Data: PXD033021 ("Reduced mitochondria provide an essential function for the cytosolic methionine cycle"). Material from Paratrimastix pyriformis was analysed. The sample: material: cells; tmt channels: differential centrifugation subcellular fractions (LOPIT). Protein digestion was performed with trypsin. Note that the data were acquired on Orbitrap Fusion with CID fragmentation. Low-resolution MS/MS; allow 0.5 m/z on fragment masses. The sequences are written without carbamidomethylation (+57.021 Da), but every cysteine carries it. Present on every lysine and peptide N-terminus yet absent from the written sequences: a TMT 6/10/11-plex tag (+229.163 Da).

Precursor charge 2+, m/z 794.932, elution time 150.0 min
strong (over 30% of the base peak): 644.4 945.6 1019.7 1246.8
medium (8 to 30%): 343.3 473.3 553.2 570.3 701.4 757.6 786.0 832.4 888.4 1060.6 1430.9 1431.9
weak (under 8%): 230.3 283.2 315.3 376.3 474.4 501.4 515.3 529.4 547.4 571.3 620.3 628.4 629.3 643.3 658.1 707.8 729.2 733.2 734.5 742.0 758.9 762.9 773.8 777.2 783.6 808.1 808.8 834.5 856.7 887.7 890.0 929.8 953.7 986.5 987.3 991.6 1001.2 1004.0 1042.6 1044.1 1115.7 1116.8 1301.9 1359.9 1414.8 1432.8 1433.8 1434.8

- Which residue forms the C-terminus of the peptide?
  R = arginine.

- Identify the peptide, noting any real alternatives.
  1) LWDLMMPGQLR [almost certain]

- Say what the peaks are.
  315.3 = a1, 343.3 = b1, 473.3 = y4, 474.4 = y4 13C, 501.4 = a2, 529.4 = b2, 553.2 = y5-NH3, 570.3 = y5, 571.3 = y5 13C, 644.4 = b3, 701.4 = y6, 757.6 = b4, 786.0 = parent-H2O(2+), 832.4 = y7, 888.4 = b5, 945.6 = y8, 991.6 = a6, 1019.7 = b6, 1042.6 = y9-H2O, 1060.6 = y9, 1116.8 = b7, 1246.8 = y10, 1301.9 = b9, 1414.8 = b10